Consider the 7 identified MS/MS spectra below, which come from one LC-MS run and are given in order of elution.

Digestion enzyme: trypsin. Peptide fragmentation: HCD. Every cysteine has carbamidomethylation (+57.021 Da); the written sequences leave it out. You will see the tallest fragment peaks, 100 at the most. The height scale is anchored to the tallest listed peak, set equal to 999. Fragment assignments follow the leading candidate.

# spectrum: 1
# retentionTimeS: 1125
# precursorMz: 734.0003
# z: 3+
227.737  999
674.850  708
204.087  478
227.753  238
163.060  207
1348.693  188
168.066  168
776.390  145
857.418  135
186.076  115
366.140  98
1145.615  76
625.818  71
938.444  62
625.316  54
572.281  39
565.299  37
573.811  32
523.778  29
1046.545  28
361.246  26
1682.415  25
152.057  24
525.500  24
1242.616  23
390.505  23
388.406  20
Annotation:
361.246  y3
1046.545  y10
523.778  y10 2+
168.066  HexNAc-2H2O
186.076  HexNAc-H2O
204.087  HexNAc
366.140  HexHexNAc
674.850  Y1 2+
776.390  Y2 2+
857.418  Y3 2+
938.444  Y4 2+
1145.615  Y0
1348.693  Y1
Likeliest peptide: VPGN(+1054.37)QTSTTLK (confidence 90%)
Bonds covered: 2 of 10
Precursor neutral mass: 2198.979 Da

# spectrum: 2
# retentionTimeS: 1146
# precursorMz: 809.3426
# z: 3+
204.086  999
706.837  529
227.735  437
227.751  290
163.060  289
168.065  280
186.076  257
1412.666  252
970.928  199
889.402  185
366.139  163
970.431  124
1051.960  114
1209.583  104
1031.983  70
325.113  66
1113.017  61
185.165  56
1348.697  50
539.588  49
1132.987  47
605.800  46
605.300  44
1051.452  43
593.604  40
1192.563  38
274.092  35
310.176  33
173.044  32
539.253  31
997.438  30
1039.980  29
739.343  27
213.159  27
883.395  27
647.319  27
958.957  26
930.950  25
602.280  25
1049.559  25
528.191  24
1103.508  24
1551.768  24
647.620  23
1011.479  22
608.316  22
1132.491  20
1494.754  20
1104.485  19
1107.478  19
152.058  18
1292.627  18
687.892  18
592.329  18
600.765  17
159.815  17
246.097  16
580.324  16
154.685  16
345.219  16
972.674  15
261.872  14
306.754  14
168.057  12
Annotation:
310.176  y2
602.280  y4
739.343  y5
883.395  y7
997.438  y8
213.159  b2
608.316  b6
185.165  a2
580.324  a6
168.065  HexNAc-2H2O
186.076  HexNAc-H2O
204.086  HexNAc
366.139  HexHexNAc
528.191  Hex2HexNAc
539.253  Y2 3+
605.300  Y0 2+
706.837  Y1 2+
889.402  Y3 2+
970.431  Y4 2+
1051.452  Y5 2+
1209.583  Y0
1412.666  Y1
539.588  Y2 3+ M+1
605.800  Y0 2+ M+1
970.928  Y4 2+ M+1
Likeliest peptide: IVN(+1216.42)GSHYEYK (confidence 90%)
Bonds covered: 5 of 9
Precursor neutral mass: 2425.006 Da

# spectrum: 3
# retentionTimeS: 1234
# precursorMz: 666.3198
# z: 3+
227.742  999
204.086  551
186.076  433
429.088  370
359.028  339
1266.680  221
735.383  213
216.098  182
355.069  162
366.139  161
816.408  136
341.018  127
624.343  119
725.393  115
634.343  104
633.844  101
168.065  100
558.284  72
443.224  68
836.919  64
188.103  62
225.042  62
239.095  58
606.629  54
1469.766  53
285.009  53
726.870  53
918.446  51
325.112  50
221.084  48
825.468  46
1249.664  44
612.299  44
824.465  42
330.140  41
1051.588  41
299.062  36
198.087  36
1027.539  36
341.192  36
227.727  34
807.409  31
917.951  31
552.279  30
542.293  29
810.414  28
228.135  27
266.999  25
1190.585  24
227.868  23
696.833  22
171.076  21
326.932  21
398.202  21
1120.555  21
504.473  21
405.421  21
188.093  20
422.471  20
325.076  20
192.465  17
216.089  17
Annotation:
341.192  y3
624.343  y6
725.393  y7
824.465  y8
1051.588  y10
216.098  b2
330.140  b3
443.224  b4
542.293  b5
198.087  b2-H2O
552.279  b11-NH3 2+
188.103  a2
168.065  HexNAc-2H2O
186.076  HexNAc-H2O
204.086  HexNAc
366.139  HexHexNAc
633.844  Y0 2+
735.383  Y1 2+
1266.680  Y0
1469.766  Y1
228.135  int NL
634.343  Y0 2+ M+1
Likeliest peptide: NTNLVTPSVGHK and O-linked sugar of composition HexNAc2Hex2 (+730.264 Da), position not fixed by the fragments (confidence 90%)
Precursor neutral mass: 1995.938 Da

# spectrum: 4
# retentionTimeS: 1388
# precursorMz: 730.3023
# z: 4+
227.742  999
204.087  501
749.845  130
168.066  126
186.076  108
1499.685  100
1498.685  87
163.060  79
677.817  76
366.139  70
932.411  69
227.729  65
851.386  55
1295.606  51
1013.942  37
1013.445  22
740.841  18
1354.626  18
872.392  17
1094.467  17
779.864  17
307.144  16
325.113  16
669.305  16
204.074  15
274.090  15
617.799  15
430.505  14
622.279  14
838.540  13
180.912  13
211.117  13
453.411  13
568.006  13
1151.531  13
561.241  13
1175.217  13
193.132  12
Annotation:
307.144  y2
669.305  y5
1151.531  y10
168.066  HexNAc-2H2O
186.076  HexNAc-H2O
204.087  HexNAc
366.139  HexHexNAc
749.845  Y1 2+
851.386  Y2 2+
932.411  Y3 2+
1013.445  Y4 2+
1094.467  Y5 2+
1295.606  Y0
1498.685  Y1
1013.942  Y4 2+ M+1
1499.685  Y1 M+1
Likeliest peptide: GSPGQTVN(+1622.58)FTCK (confidence 90%)
Bonds covered: 3 of 11
Precursor neutral mass: 2917.180 Da

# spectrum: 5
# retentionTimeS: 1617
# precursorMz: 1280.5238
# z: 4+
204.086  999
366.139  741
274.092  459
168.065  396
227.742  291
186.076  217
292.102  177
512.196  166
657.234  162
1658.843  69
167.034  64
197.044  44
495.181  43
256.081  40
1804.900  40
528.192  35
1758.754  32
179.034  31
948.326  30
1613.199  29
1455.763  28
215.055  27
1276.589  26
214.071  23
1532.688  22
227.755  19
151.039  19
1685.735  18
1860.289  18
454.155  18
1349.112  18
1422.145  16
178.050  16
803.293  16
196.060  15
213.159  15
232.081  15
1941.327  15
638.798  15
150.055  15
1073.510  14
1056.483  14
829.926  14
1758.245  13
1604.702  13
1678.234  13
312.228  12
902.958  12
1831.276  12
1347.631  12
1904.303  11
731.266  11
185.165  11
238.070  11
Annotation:
1073.510  y10
213.159  b2
312.228  b3
1056.483  y10-NH3
185.165  a2
168.065  HexNAc-2H2O
186.076  HexNAc-H2O
204.086  HexNAc
274.092  NeuAc-H2O
292.102  NeuAc
366.139  HexHexNAc
512.196  HexHexNAcFuc
528.192  Hex2HexNAc
657.234  HexHexNAcNeuAc
829.926  Y1 2+
902.958  Y1+Fuc 2+
1455.763  Y0
1658.843  Y1
1804.900  Y1+Fuc
Likeliest peptide: VLVAPPSEEAN(+3663.29)TTK (confidence 90%)
Bonds covered: 3 of 13
Precursor neutral mass: 5118.066 Da

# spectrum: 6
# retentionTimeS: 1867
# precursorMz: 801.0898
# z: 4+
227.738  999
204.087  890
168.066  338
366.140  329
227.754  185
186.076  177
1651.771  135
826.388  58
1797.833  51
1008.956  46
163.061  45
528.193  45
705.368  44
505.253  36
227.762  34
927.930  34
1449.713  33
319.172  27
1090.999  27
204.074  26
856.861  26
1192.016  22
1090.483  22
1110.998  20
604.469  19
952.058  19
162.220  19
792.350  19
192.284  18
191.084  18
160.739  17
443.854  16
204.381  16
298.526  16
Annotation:
319.172  y3
505.253  y4
705.368  y6
168.066  HexNAc-2H2O
186.076  HexNAc-H2O
204.087  HexNAc
366.140  HexHexNAc
528.193  Hex2HexNAc
826.388  Y1 2+
927.930  Y2 2+
1008.956  Y3 2+
1651.771  Y1
1797.833  Y1+Fuc
Likeliest peptide: ETWNNVTVWGSR plus an N-glycan near 1753 Da; its composition is open (confidence 90%)
Precursor neutral mass: 3200.330 Da

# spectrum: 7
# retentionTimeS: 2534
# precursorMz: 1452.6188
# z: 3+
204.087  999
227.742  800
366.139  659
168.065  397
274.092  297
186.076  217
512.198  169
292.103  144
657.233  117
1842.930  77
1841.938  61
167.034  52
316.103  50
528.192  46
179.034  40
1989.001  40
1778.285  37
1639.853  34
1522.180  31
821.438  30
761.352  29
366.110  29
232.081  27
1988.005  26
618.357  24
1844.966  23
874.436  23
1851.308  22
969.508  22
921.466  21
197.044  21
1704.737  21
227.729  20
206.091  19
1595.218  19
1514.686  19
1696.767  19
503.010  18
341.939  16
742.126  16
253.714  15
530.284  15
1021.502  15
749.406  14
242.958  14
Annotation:
618.357  y5
761.352  b7
874.436  b8
1021.502  b9
168.065  HexNAc-2H2O
186.076  HexNAc-H2O
204.087  HexNAc
274.092  NeuAc-H2O
292.103  NeuAc
366.139  HexHexNAc
512.198  HexHexNAcFuc
528.192  Hex2HexNAc
657.233  HexHexNAcNeuAc
921.466  Y1 2+
1841.938  Y1
1988.005  Y1+Fuc
1842.930  Y1 M+1
1989.001  Y1+Fuc M+1
Likeliest peptide: MTQESALIFPFLN(+2715.96)K via the M+1 peak (confidence 90%)
Bonds covered: 3 of 13
Precursor neutral mass: 4354.835 Da (M+1 peak)